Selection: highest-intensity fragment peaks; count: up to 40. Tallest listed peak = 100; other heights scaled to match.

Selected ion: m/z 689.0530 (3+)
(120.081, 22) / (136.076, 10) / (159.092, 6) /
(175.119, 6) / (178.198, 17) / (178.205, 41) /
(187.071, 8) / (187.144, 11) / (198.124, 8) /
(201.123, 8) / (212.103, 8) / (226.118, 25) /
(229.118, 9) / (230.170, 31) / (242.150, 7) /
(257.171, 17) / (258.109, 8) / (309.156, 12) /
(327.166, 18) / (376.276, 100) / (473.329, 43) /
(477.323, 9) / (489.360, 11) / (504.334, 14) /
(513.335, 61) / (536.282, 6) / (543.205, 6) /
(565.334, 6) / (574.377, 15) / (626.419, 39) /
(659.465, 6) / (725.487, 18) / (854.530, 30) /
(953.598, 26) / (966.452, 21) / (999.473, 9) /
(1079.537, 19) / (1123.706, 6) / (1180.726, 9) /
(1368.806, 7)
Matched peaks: y1 at 376.276, y2 at 473.329, cleaved tag at 230.170, b9 at 966.452, b10 at 1079.537, y3 at 574.377, b5 at 536.282
Likeliest peptide: GLEHVTVDDLVAEITPK[TMT6plex]
Probability correct: 85%
Alternatives: something unlisted (confidence 15%)
Mods: a TMT 6/10/11-plex tag on K17
Formula: C89[13C]4H154N21[15N]O30
Mass error: +3.2 ppm
Explained intensity: 32%
Bonds covered: 6 of 16
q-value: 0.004
Species: Mus musculus
Neutral mass: 2064.137 Da

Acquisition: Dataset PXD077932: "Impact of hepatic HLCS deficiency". The sample was taken from Mus musculus. Conditions of this sample: run type: fraction series; material: liver; genotype: Hlcs floxed; time: 24 h fasted; tmt mix: eGFP-injected control and iCre-injected Hlcs liver knockout; fraction: 15. Peptides were generated by digestion with trypsin. Spectra were recorded on Orbitrap Fusion Lumos using HCD fragmentation.